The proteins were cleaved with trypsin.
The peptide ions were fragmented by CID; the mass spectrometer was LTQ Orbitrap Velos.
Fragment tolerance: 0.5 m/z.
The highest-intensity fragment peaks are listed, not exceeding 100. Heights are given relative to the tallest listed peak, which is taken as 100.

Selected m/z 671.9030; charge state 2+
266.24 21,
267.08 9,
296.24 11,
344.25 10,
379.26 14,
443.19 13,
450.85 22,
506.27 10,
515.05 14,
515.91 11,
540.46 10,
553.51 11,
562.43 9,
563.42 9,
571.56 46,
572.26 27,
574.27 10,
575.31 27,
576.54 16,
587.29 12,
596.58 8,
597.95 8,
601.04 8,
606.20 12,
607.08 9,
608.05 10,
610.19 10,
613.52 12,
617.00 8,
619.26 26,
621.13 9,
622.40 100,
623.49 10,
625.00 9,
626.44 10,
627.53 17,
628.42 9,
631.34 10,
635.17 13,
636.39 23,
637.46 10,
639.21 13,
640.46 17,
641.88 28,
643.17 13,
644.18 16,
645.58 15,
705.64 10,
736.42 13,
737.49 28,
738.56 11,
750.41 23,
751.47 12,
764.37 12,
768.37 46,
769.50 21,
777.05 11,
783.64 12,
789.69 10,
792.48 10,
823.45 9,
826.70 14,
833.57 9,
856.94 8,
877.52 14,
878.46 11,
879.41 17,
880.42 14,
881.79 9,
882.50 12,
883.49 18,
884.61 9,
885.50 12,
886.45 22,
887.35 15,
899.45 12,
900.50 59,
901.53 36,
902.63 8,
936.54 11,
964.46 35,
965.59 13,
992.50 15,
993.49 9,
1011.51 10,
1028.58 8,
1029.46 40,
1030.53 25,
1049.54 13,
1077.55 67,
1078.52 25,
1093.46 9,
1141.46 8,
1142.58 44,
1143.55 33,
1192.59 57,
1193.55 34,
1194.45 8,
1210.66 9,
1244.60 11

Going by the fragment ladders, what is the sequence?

The precursor ion (m/z 671.9030, charge 2+) has a neutral mass of 1341.791 Da.

y series, read from the C-terminus, starting from water plus a proton (19.018):
y2 266.24: +247.22 = possibly C(+57.02) + S
y3 379.26: +113.02 = L/I
y5 575.31: +196.05 = possibly P + V
y 737.49: +162.18 = residues not identified by this step
y 900.50: +163.01 = Y
y 1029.46: +128.96 = E
y 1142.58: +113.12 = L/I
Last y ion to whole peptide (MH+): 200.22 = possibly A + E, or L/I + S, or T + V

b series read N-terminus first; origin at a proton (1.007):
b 443.19: +442.18 = residues not identified by this step
b 606.20: +163.01 = Y
b 768.37: +162.17 = residues not identified by this step
b 964.46: +196.09 = possibly P + V
b 1077.55: +113.09 = L/I
b 1192.59: +115.04 = D
(MH+ - H2O) less the final b ion: 132.20 = residues not identified by this step

These singly charged ions give only part of the sequence: <gap 200.22>LEY<gap 162.17><gap 196.09>LD<gap 132.20>. I and L are not distinguished.

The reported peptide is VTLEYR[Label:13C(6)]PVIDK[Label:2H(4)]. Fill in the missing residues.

200.22: VT, 200.116 by calculation
162.17: R[Label:13C(6)], 162.121 by calculation
196.09: PV, 196.121 by calculation
132.20: K[Label:2H(4)], 132.120 by calculation
Its calculated mass is 1341.790 Da, and the precursor gives 1341.791.

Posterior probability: 99%
Annotation: 266.24 [y2]; 379.26 [y3]; 575.31 [y5]; 737.49 [y6]; 900.50 [y7]; 450.85 [y7++]; 1029.46 [y8]; 1142.58 [y9]; 622.40 [y10++]; 443.19 [b4]; 606.20 [b5]; 768.37 [b6]; 964.46 [b8]; 1077.55 [b9]; 1192.59 [b10]; 882.50 [y7-H2O]; 883.49 [y7-NH3]; 1011.51 [y8-H2O]; 750.41 [b6-H2O]; 738.56 [y6 iso1]; 751.47 [b6-H2O iso1]; 769.50 [b6 iso1]; 884.61 [y7-NH3 iso1]; 901.53 [y7 iso1]; 965.59 [b8 iso1]; 1030.53 [y8 iso1]; 1078.52 [b9 iso1]; 1143.55 [y9 iso1]; 1193.55 [b10 iso1]